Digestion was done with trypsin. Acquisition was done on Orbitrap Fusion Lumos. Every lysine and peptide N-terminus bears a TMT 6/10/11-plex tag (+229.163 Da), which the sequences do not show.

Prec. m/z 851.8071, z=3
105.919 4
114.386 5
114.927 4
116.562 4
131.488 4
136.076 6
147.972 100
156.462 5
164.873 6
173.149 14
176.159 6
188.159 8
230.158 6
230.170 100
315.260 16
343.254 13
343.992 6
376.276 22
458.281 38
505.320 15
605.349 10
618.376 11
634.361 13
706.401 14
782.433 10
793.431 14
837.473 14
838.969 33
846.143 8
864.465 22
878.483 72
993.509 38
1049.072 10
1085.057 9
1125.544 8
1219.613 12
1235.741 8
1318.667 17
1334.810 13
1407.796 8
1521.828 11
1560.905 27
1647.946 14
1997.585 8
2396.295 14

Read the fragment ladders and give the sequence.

The 3+ precursor ion, m/z 851.8071, has neutral mass 2552.399 Da.

y series from the C-terminal end, starting value H2O + H+ (19.018):
y1 376.276: +357.258 = K(+229.16)
y2 505.320: +129.044 = E
y3 634.361: +129.041 = E
y5 878.483: +244.122 = maybe F + P, or L/I + M; order not shown
y6 1235.741: +357.258 = K(+229.16)
y7 1334.810: +99.069 = V
y9 1560.905: +226.095 = maybe E + P; order not shown
Remainder from the last y ion to MH+: 992.50 = an unread stretch

b series from the N-terminal end, starting value H+ (1.007):
b1 343.254: +342.247 = L/I with the terminal +229.16
b2 458.281: +115.027 = D
b3 605.349: +147.068 = F
b4 706.401: +101.052 = T
b5 793.431: +87.030 = S
b6 864.465: +71.034 = A
b7 993.509: +129.044 = E
b9 1219.613: +226.104 = maybe E + P; order not shown
b10 1318.667: +99.054 = V

Partial sequence: LDFTSAE(226.104 Da)VK(244.122 Da)EEK. Mass does not tell L from I, so L stands for either.

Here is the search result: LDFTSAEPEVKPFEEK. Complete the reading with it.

226.104: PE, 226.095 by calculation
244.122: PF, 244.121 by calculation
The peptide's calculated mass is 2552.398 Da.

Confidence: firm
Peak labels:
cleaved tag: 230.170
y5: 878.483
b7: 993.509
b2: 458.281
y9: 1560.905
b6: 864.465
y1: 376.276
b10: 1318.667
a1: 315.260
y2: 505.320
b5: 793.431
b4: 706.401
b1: 343.254
y3: 634.361
y7: 1334.810
b9: 1219.613
y6^2: 618.376
b3: 605.349
y6: 1235.741